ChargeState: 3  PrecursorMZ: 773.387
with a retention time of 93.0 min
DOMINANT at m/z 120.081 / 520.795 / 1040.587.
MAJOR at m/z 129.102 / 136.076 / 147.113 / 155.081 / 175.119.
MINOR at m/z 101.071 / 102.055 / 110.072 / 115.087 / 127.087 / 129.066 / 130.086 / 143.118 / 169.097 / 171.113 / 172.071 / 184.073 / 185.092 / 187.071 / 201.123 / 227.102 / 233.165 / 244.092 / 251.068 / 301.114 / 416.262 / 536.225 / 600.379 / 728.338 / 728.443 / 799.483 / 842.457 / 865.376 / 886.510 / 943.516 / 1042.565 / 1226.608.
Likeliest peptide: AAM(ox)M(ox)VSELINGEPGSAQAIIQR
Estimated confidence: strong
Modified residues: oxidation on M3 and oxidation on M4
Chemical formula: C96H164N28O34S2
Calculated monoisotopic mass: 2317.1406 Da
Bond coverage: 9 of 21
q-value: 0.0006
Protein's organism: Chlorella vulgaris
Order not fixed by the main ion series: A1-V5, S6-L8, I9-E12, P13-G14, A18-I19, I20-Q21
Fragment matches: y1 175.119; y3 416.262; y5 600.379; y6 728.443; y7 799.483; y8 886.510; y10 1040.587; y10 2+ 520.795; b5 536.225; b8 865.376; a2 115.087; int. NGE 301.114; imm. Q 101.071; imm. E 102.055

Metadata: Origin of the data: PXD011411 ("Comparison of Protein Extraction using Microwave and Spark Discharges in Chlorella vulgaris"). The sample is from Chlorella vulgaris. Conditions of this sample: material: whole cells; treatment: spark discharge; extract: pellet; time: directly processed. Proteins were digested with trypsin. Note that the data were acquired on Q Exactive with HCD fragmentation.